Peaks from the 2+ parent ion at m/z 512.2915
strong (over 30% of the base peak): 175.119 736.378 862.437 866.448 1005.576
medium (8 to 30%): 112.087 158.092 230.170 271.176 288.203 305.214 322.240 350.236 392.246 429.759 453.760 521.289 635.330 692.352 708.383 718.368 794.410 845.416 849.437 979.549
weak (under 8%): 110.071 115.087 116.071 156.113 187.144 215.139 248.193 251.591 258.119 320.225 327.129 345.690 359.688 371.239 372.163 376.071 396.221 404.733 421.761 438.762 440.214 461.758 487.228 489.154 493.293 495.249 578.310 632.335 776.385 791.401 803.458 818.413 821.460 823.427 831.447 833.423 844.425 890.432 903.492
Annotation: 175.12 = y1+, 288.20 = y2+, 632.34 = y6+, 392.25 = b1+, 521.29 = b2+, 578.31 = b3+, 635.33 = b4+, 736.38 = b5+, 158.09 = y1-NH3+, 271.18 = y2-NH3+, 371.24 = y3-H2O+, 718.37 = b5-H2O+, 831.45 = b6-H2O+, 493.29 = a2+, 708.38 = a5+, 112.09 = immonium R-NH3, 305.21 = cleaved tag
Rank 1: (tmtpro)-SEGGTIR
Estimated probability: 0.98
Mods: a TMTpro tag on the N-terminus; Molecular formula: C36[13C]7H75N11[15N]2O15; Precursor error: +0.3 ppm; Share of listed intensity explained: 38%; Protein: La ribonucleoprotein 1B (Larp1b, F6U5V1); Precursor neutral mass: 1022.568 Da

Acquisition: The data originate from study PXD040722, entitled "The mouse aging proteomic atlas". Derived from Mus musculus. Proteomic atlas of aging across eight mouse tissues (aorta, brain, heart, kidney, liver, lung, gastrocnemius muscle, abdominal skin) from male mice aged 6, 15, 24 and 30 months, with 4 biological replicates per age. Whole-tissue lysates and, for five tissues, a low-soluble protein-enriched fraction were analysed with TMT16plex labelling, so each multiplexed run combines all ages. Conditions of this sample: strain: C57BL/6J; genotype: wild type; mixed in run: ages 6, 15, 24 and 30 months. The protease here was trypsin. Spectra were acquired on Orbitrap Fusion Lumos.